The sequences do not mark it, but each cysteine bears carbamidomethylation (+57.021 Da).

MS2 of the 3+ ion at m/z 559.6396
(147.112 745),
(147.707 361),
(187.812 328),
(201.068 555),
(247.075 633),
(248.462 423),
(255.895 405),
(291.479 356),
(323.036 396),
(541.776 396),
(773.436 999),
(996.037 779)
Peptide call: MDELGLFRGDAVILK - 0.60
Measured neutral mass: 1675.897 Da
Marked peaks:
(147.112 745) (y1),
(147.707 361) (?),
(187.812 328) (?),
(201.068 555) (?),
(247.075 633) (b2),
(248.462 423) (?),
(255.895 405) (?),
(291.479 356) (?),
(323.036 396) (?),
(541.776 396) (?),
(773.436 999) (y14^2+),
(996.037 779) (?)

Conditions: The material is from Caenorhabditis elegans. Experimental condition: material: whole worm lysate, RNA bait pulldown; time: gravid adult; medium: NGM plates with E. coli HB101. Proteins were cut into peptides with trypsin. The peptides were measured on Q Exactive. The software merged each recognised isotope cluster into one peak at charge 1.